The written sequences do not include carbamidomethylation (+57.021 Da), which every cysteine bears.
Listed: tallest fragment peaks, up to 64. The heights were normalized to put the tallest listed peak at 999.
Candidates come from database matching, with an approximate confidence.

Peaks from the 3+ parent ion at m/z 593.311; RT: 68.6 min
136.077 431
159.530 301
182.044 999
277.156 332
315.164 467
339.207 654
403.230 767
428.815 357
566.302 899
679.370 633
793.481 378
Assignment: DM[Oxidation]PLQSNIAILYAQGK
Probability correct: 60%
Lower-ranked matches: anything else (prob. 40%)
Precursor neutral mass: 1776.911 Da
Peaks accounted for:
imm(Y)	136.077
LY internal	277.156
y3-NH3	315.164
y4	403.230
y5	566.302
y6	679.370

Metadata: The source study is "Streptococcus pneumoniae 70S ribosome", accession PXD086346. The sample was obtained from Streptococcus pneumoniae TIGR4. Conditions of this sample: strain: TIGR4; material: purified 70S ribosome; genotype: wild type; extract: in-gel trypsin digest, three gel slices. The enzyme used for digestion was trypsin. The mass spectrometer used for acquisition was Q Exactive HF.